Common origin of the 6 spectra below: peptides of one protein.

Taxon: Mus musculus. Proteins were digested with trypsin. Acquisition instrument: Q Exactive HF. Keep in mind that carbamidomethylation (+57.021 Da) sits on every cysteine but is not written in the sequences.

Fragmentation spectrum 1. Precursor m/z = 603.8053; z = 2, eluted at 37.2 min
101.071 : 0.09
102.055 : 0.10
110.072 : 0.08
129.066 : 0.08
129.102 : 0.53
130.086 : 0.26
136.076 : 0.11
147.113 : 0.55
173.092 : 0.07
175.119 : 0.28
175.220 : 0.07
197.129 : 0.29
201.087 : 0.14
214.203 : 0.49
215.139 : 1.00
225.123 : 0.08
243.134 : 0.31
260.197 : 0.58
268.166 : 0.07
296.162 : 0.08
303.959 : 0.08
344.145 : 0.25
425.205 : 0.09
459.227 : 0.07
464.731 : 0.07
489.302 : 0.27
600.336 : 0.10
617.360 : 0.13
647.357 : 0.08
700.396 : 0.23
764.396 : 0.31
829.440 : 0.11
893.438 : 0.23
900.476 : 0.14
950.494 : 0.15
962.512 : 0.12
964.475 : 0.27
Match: ELAEM[+15.9949]QTQLK
Certainty: confident, 99%
Explained peaks:
  147.113 y1
  260.197 y2
  489.302 y4
  617.360 y5
  764.396 y6
  893.438 y7
  964.475 y8
  243.134 b2
  129.102 y1-H2O
  130.086 y1-NH3
  600.336 y5-NH3
  700.396 y6-CH4SO
  829.440 y7-CH4SO
  900.476 y8-CH4SO
  225.123 b2-H2O
  296.162 b3-H2O
  425.205 b4-H2O
  102.055 a1
  215.139 a2
  173.092 int AE-CO
  201.087 int AE
  101.071 imm. Q

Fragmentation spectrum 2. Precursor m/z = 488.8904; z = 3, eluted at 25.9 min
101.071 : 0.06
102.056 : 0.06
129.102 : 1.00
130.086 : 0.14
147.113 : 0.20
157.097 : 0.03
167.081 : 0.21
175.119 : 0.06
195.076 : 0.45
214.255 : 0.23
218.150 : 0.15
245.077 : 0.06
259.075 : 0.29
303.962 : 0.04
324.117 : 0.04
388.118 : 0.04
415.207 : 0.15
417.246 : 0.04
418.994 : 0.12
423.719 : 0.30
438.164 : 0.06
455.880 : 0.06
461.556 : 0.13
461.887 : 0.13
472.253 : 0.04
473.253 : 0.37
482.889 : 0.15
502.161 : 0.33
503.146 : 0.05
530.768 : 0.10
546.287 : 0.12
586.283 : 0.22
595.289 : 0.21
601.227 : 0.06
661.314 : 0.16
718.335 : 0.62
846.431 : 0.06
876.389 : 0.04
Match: QM[+15.9949]EDVKGDEAQAK
Certainty: confident, 99%
Explained peaks:
  147.113 y1
  218.150 y2
  417.246 y4
  546.287 y5
  661.314 y6
  718.335 y7
  846.431 y8
  423.719 y8²⁺
  473.253 y9²⁺
  530.768 y10²⁺
  595.289 y11²⁺
  129.102 y1-H2O
  130.086 y1-NH3
  415.207 y8-NH3²⁺
  586.283 y11-H2O²⁺
  259.075 b2-NH3
  388.118 b3-NH3
  502.161 b4-H2O
  503.146 b4-NH3
  601.227 b5-H2O
  101.071 a1
  482.889 precursor-H2O³⁺
  245.077 int ED
  102.056 imm. E

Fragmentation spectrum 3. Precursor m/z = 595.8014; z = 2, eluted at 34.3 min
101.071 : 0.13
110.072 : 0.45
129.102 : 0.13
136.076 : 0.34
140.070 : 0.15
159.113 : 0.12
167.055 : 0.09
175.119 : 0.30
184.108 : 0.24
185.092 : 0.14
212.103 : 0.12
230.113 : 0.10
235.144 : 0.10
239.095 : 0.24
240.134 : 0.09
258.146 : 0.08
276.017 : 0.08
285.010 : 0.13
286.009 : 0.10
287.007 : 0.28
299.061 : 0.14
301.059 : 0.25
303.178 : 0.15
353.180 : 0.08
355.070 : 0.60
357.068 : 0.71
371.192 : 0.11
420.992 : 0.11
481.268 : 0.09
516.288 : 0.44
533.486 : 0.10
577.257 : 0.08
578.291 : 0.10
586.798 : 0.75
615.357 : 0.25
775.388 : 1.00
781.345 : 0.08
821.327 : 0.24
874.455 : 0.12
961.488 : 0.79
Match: QTSVCVNVQR
Certainty: confident, 99%
Explained peaks:
  175.119 y1
  303.178 y2
  516.288 y4
  615.357 y5
  775.388 y6
  874.455 y7
  961.488 y8
  230.113 b2
  212.103 b2-H2O
  101.071 a1
  586.798 precursor-H2O²⁺

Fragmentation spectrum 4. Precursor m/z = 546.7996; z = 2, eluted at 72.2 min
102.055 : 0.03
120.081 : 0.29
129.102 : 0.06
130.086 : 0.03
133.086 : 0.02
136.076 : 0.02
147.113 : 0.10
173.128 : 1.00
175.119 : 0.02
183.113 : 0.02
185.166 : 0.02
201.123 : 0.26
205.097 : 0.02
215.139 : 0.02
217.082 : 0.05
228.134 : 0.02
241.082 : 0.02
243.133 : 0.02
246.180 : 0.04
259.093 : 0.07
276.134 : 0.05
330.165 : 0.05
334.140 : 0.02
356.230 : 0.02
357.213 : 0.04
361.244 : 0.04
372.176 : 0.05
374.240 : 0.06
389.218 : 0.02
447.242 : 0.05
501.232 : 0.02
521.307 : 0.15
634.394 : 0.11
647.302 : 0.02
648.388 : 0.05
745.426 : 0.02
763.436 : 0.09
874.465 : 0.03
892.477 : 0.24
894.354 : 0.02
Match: SLEELFQVK
Certainty: confident, 99%
Explained peaks:
  147.113 y1
  246.180 y2
  374.240 y3
  521.307 y4
  634.394 y5
  763.436 y6
  892.477 y7
  201.123 b2
  330.165 b3
  129.102 y1-H2O
  130.086 y1-NH3
  356.230 y3-H2O
  357.213 y3-NH3
  745.426 y6-H2O
  874.465 y7-H2O
  183.113 b2-H2O
  173.128 a2
  215.139 int LE-CO
  228.134 int QV
  241.082 int EE-H2O
  243.133 int LE
  259.093 int EE
  276.134 int FQ
  372.176 int LEE
  389.218 int LFQ
  102.055 imm. E
  120.081 imm. F

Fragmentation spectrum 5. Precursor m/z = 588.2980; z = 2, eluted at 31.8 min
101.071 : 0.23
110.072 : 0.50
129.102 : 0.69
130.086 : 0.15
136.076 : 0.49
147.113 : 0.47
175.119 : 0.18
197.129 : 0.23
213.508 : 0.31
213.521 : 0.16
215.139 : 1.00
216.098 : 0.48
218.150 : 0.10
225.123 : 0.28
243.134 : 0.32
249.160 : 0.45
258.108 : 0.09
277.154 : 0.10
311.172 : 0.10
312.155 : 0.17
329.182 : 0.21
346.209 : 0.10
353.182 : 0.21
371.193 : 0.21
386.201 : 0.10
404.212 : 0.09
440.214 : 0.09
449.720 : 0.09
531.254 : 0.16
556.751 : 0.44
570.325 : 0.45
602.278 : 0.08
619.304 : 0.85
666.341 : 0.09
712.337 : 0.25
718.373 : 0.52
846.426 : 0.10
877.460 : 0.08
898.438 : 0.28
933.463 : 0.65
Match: ELSQVSQEQK
Certainty: confident, 99%
Explained peaks:
  147.113 y1
  404.212 y3
  619.304 y5
  718.373 y6
  846.426 y7
  933.463 y8
  243.134 b2
  129.102 y1-H2O
  130.086 y1-NH3
  386.201 y3-H2O
  602.278 y5-NH3
  225.123 b2-H2O
  312.155 b3-H2O
  440.214 b4-H2O
  215.139 a2
  216.098 int SQ
  258.108 int QE
  311.172 int LSQ-H2O
  329.182 int LSQ
  101.071 imm. Q

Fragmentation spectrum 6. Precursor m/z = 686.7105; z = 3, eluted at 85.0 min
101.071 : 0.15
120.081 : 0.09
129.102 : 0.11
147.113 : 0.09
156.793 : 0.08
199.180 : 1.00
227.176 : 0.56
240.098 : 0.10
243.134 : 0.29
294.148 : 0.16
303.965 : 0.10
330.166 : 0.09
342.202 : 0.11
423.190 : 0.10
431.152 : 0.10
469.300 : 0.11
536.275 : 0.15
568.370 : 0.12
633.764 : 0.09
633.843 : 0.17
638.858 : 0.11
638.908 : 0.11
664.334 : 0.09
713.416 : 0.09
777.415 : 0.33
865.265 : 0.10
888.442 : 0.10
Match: LILEVSELQQQLQLEM[+15.9949]K
Certainty: confident, 99%
Explained peaks:
  147.113 y1
  294.148 y2
  423.190 y3
  536.275 y4
  664.334 y5
  777.415 y6
  227.176 b2
  469.300 b4
  568.370 b5
  129.102 y1-H2O
  713.416 y6-CH4SO
  888.442 y7-NH3
  199.180 a2
  243.134 int LE
  330.166 int SEL
  342.202 int LEV
  101.071 imm. Q

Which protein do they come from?
Cingulin-like protein 1 (Cgnl1, Q6AW69).

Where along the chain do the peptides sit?
QTSVCVNVQR (231-240), LILEVSELQQQLQLEMK (615-631), SLEELFQVK (678-686), QMEDVKGDEAQAK (847-859), ELSQVSQEQK (903-912), ELAEMQTQLK (981-990).

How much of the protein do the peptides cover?
Of 1297 residues, they cover 69 (5%).